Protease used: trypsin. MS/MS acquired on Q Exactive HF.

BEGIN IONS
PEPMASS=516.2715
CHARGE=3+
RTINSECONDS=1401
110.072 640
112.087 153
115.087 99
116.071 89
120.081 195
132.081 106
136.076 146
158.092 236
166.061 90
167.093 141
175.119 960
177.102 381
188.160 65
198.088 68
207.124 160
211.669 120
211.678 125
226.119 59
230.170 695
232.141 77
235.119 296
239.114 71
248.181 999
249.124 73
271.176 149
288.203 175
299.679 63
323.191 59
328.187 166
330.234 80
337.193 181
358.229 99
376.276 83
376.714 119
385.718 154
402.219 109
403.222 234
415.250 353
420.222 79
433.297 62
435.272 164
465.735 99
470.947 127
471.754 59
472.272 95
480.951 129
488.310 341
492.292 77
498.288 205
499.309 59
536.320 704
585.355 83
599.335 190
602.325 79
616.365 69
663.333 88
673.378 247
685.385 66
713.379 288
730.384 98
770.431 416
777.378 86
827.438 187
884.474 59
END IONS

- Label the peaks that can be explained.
  * 175.119 = y1
* 536.320 = y4
* 230.170 = intact tag
* 110.072 = H immonium
* 770.431 = y6
* 415.250 = b3
* 235.119 = internal PH
* 713.379 = b6-CH4SO
* 673.378 = y5
* 158.092 = y1-NH3
* 498.288 = b4-H2O
* 120.081 = F immonium
* 599.335 = b5-CH4SO
* 337.193 = y5(2+)
* 288.203 = y2
* 328.187 = y5-H2O(2+)
* 435.272 = y3
* 207.124 = internal PH-CO
* 385.718 = y6(2+)
* 112.087 = R-NH3 immonium
* 271.176 = y2-NH3
* 376.714 = y6-H2O(2+)
* 358.229 = b2
* 663.333 = b5
* 777.378 = b6
* 330.234 = a2
* 249.124 = internal TF
* 239.114 = internal HT
* 884.474 = y7

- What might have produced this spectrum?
  (tmt)-GAGTM(ox)NPHTFLR (99%)

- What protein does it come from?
  Glycine--tRNA ligase alpha subunit (glyQ, Q31KD2), residues 30 to 41 (not unique: other genes encoding it, 1).

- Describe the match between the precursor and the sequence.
  The deviation from the calculated m/z of 516.2714 is +0.1 ppm.